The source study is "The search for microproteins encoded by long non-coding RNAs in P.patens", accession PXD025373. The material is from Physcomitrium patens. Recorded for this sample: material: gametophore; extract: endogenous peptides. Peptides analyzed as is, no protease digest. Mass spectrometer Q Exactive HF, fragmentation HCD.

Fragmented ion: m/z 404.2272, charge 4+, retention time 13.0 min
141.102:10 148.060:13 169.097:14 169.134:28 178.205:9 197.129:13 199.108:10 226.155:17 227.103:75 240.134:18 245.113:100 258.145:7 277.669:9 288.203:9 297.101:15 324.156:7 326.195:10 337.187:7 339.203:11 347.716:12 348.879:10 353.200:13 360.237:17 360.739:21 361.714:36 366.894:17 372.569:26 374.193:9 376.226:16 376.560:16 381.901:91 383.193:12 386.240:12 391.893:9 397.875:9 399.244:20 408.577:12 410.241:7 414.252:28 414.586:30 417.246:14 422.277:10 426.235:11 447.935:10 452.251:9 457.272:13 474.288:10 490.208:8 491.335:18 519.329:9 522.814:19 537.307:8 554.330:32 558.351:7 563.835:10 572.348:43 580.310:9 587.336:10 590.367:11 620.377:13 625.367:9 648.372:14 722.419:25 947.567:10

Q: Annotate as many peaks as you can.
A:
m/z 148.06: y1 +E
m/z 245.11: y2 +P
m/z 258.15: b2 +KE
m/z 386.24: b3 +K
m/z 554.33: b5 +PA
m/z 277.67: b5(2+)
m/z 326.20: b6(2+) +P
m/z 722.42: b7 +A
m/z 361.71: b7(2+)
m/z 410.24: b8(2+) +P
m/z 947.57: b9 +K
m/z 474.29: b9(2+)
m/z 522.81: b10(2+) +P
m/z 348.88: b10(3+)
m/z 572.35: b11(2+) +V
m/z 381.90: b11(3+)
m/z 414.25: b12(3+) +P
m/z 227.10: y2-H2O
m/z 240.13: b2-H2O
m/z 537.31: b5-NH3
m/z 353.20: b7-NH3(2+)
m/z 563.84: b11-NH3(2+)
m/z 141.10: int PA-CO
m/z 169.10: int PA
m/z 169.13: int PV-CO
m/z 197.13: int PV
m/z 226.16: int KP
m/z 324.16: int PEP
m/z 337.19: int PAPA
m/z 422.28: int PKPV
m/z 426.24: int EKPA
m/z 519.33: int PKPVP
m/z 590.37: int PAPKPV
m/z 648.37: int PKPVPE
m/z 414.59: b12(3+) iso1

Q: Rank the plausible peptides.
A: KEKPAPAPKPVPEPE - 99%

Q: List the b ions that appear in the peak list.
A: b2, b3, b5, b6, b7, b8, b9, b10, b11 and b12.